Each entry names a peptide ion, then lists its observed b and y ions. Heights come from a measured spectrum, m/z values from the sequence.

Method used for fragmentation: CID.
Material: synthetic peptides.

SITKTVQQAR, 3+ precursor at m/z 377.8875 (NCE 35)
m/z 175.119 (I=7) y1+
m/z 187.611 (I=3) y3++
m/z 201.123 (I=183) b2+
m/z 246.156 (I=7) y2+
m/z 251.640 (I=9) y4++
m/z 266.160 (I=1) b5++
m/z 302.171 (I=10) b3+
m/z 315.695 (I=7) b6++
m/z 351.698 (I=5) y6++
m/z 374.215 (I=11) y3+
m/z 415.746 (I=22) y7++
m/z 430.266 (I=2) b4+
m/z 443.753 (I=4) b8++
m/z 466.270 (I=999) y8++
m/z 479.272 (I=1) b9++
m/z 502.273 (I=21) y4+
m/z 522.812 (I=17) y9++
m/z 531.314 (I=1) b5+
m/z 601.342 (I=1) y5+
m/z 630.382 (I=3) b6+
m/z 702.389 (I=5) y6+
m/z 758.441 (I=1) b7+

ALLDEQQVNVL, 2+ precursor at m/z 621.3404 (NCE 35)
m/z 185.128 (I=34) b2+
m/z 231.170 (I=159) y2+
m/z 298.213 (I=87) b3+
m/z 345.213 (I=469) y3+
m/z 413.239 (I=97) b4+
m/z 444.282 (I=180) y4+
m/z 542.282 (I=561) b5+
m/z 572.340 (I=315) y5+
m/z 670.341 (I=346) b6+
m/z 700.399 (I=244) y6+
m/z 798.399 (I=247) b7+
m/z 829.441 (I=98) y7+
m/z 897.468 (I=999) b8+
m/z 944.468 (I=111) y8+
m/z 1011.511 (I=550) b9+
m/z 1057.552 (I=1) y9+
m/z 1110.579 (I=238) b10+

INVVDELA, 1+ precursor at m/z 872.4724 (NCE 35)
m/z 327.203 (I=21) b3+
m/z 332.182 (I=1) y3+
m/z 426.271 (I=37) b4+
m/z 447.209 (I=4) y4+
m/z 541.298 (I=51) b5+
m/z 546.277 (I=21) y5+
m/z 645.345 (I=23) y6+
m/z 670.341 (I=330) b6+
m/z 759.388 (I=58) y7+
m/z 783.425 (I=999) b7+

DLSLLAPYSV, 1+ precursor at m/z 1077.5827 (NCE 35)
m/z 316.150 (I=2) b3+
m/z 368.182 (I=27) y3+
m/z 429.234 (I=19) b4+
m/z 465.234 (I=999) y4+
m/z 536.271 (I=438) y5+
m/z 542.318 (I=61) b5+
m/z 613.356 (I=869) b6+
m/z 649.356 (I=119) y6+
m/z 710.408 (I=59) b7+
m/z 762.440 (I=65) y7+
m/z 849.472 (I=85) y8+
m/z 873.472 (I=250) b8+
m/z 960.504 (I=580) b9+
m/z 962.556 (I=13) y9+

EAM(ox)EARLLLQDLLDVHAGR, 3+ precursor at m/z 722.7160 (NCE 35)
m/z 220.622 (I=38) y4++
m/z 232.140 (I=34) y2+
m/z 270.156 (I=90) y5++
m/z 303.178 (I=153) y3+
m/z 327.670 (I=97) y6++
m/z 348.122 (I=27) b3+
m/z 384.212 (I=79) y7++
m/z 409.197 (I=36) b7++
m/z 440.236 (I=523) y4+
m/z 440.754 (I=523) y8++
m/z 477.165 (I=29) b4+
m/z 498.267 (I=91) y9++
m/z 522.281 (I=70) b9++
m/z 539.305 (I=400) y5+
m/z 548.202 (I=34) b5+
m/z 562.296 (I=42) y10++
m/z 586.311 (I=67) b10++
m/z 618.838 (I=163) y11++
m/z 643.824 (I=318) b11++
m/z 654.332 (I=999) y6+
m/z 675.380 (I=53) y12++
m/z 700.366 (I=283) b12++
m/z 704.303 (I=340) b6+
m/z 731.922 (I=12) y13++
m/z 756.908 (I=46) b13++
m/z 767.416 (I=826) y7+
m/z 809.973 (I=33) y14++
m/z 814.422 (I=93) b14++
m/z 817.387 (I=85) b7+
m/z 845.492 (I=135) y15++
m/z 880.500 (I=200) y8+
m/z 910.013 (I=75) y16++
m/z 930.471 (I=225) b8+
m/z 932.485 (I=214) b16++
m/z 968.004 (I=142) b17++
m/z 983.531 (I=117) y17++
m/z 995.527 (I=284) y9+
m/z 996.515 (I=227) b18++
m/z 1043.555 (I=204) b9+
m/z 1123.585 (I=113) y10+
m/z 1171.614 (I=58) b10+
m/z 1236.670 (I=44) y11+
m/z 1286.641 (I=131) b11+
m/z 1349.754 (I=1) y12+
m/z 1399.725 (I=38) b12+
m/z 1512.809 (I=13) b13+
m/z 1627.836 (I=34) b14+
m/z 1726.904 (I=13) b15+

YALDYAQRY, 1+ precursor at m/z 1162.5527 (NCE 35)
m/z 338.182 (I=4) y2+
m/z 348.192 (I=1) b3+
m/z 463.219 (I=15) b4+
m/z 466.241 (I=12) y3+
m/z 537.278 (I=171) y4+
m/z 626.282 (I=22) b5+
m/z 697.319 (I=17) b6+
m/z 700.341 (I=999) y5+
m/z 815.368 (I=34) y6+
m/z 825.378 (I=17) b7+
m/z 928.452 (I=9) y7+
m/z 981.479 (I=238) b8+
m/z 999.489 (I=618) y8+

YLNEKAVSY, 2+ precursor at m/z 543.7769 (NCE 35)
m/z 182.081 (I=236) y1+
m/z 269.113 (I=611) y2+
m/z 277.155 (I=294) b2+
m/z 284.160 (I=2) y5++
m/z 360.190 (I=3) b6++
m/z 368.182 (I=28) y3+
m/z 391.198 (I=57) b3+
m/z 405.703 (I=36) y7++
m/z 409.724 (I=38) b7++
m/z 439.219 (I=83) y4+
m/z 453.240 (I=127) b8++
m/z 462.245 (I=39) y8++
m/z 520.240 (I=95) b4+
m/z 567.314 (I=110) y5+
m/z 648.335 (I=43) b5+
m/z 696.356 (I=121) y6+
m/z 719.372 (I=69) b6+
m/z 810.399 (I=999) y7+
m/z 818.441 (I=994) b7+
m/z 905.473 (I=401) b8+
m/z 923.483 (I=51) y8+

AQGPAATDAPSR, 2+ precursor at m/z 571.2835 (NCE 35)
m/z 175.119 (I=4) y1+
m/z 200.103 (I=143) b2+
m/z 257.124 (I=80) b3+
m/z 262.151 (I=6) y2+
m/z 323.661 (I=2) y6++
m/z 354.177 (I=9) b4+
m/z 359.180 (I=244) y7++
m/z 359.204 (I=244) y3+
m/z 425.214 (I=41) b5+
m/z 430.241 (I=248) y4+
m/z 443.225 (I=224) y9++
m/z 471.736 (I=999) y10++
m/z 496.251 (I=164) b6+
m/z 535.765 (I=71) y11++
m/z 545.268 (I=267) y5+
m/z 597.299 (I=39) b7+
m/z 646.315 (I=498) y6+
m/z 712.326 (I=125) b8+
m/z 717.353 (I=171) y7+
m/z 783.363 (I=112) b9+
m/z 788.390 (I=31) y8+
m/z 880.416 (I=6) b10+
m/z 885.442 (I=240) y9+
m/z 942.464 (I=945) y10+
m/z 967.448 (I=11) b11+
m/z 1070.522 (I=1) y11+

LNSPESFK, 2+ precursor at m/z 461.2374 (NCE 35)
m/z 147.113 (I=17) y1+
m/z 228.134 (I=522) b2+
m/z 294.181 (I=23) y2+
m/z 304.158 (I=11) y5++
m/z 315.166 (I=136) b3+
m/z 347.674 (I=32) y6++
m/z 381.213 (I=53) y3+
m/z 404.695 (I=11) y7++
m/z 412.219 (I=4) b4+
m/z 510.256 (I=21) y4+
m/z 541.262 (I=14) b5+
m/z 607.309 (I=333) y5+
m/z 628.294 (I=6) b6+
m/z 694.341 (I=999) y6+
m/z 775.362 (I=9) b7+
m/z 808.384 (I=108) y7+

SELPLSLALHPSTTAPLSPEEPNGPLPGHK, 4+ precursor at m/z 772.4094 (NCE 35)
m/z 217.082 (I=60) b2+
m/z 276.169 (I=6) y5++
m/z 284.172 (I=12) y2+
m/z 306.171 (I=6) y9+++
m/z 324.695 (I=7) y6++
m/z 330.166 (I=999) b3+
m/z 392.200 (I=3) y11+++
m/z 427.219 (I=64) b4+
m/z 438.246 (I=129) y4+
m/z 458.754 (I=248) y9++
m/z 491.256 (I=10) y14+++
m/z 523.275 (I=98) y10++
m/z 523.607 (I=98) y15+++
m/z 531.303 (I=23) b10++
m/z 540.303 (I=140) b5+
m/z 547.286 (I=16) y16+++
m/z 623.346 (I=11) b12++
m/z 627.335 (I=133) b6+
m/z 636.323 (I=461) y12++
m/z 643.662 (I=11) y19+++
m/z 648.383 (I=27) y6+
m/z 676.013 (I=495) y20+++
m/z 679.839 (I=181) y13++
m/z 705.404 (I=91) y7+
m/z 724.393 (I=34) b14++
m/z 736.381 (I=42) y14++
m/z 740.419 (I=205) b7+
m/z 759.912 (I=592) b15++
m/z 784.907 (I=608) y15++
m/z 808.438 (I=17) b16++
m/z 811.456 (I=129) b8+
m/z 819.447 (I=17) y8+
m/z 864.980 (I=42) b17++
m/z 870.949 (I=13) y17++
m/z 908.496 (I=74) b18++
m/z 916.500 (I=300) y9+
m/z 919.824 (I=355) y27+++
m/z 924.540 (I=94) b9+
m/z 980.842 (I=15) b29+++
m/z 1000.533 (I=16) y29+++
m/z 1045.542 (I=48) y10+
m/z 1061.599 (I=117) b10+
m/z 1086.065 (I=43) b21++
m/z 1174.585 (I=35) y11+
m/z 1191.613 (I=42) b23++
m/z 1268.650 (I=7) b25++
m/z 1271.638 (I=98) y12+
m/z 1274.164 (I=6) y25++
m/z 1330.706 (I=5) y26++
m/z 1358.670 (I=26) y13+
m/z 1447.779 (I=23) b14+
m/z 1471.754 (I=4) y14+
m/z 1568.807 (I=10) y15+
m/z 1841.939 (I=6) y18+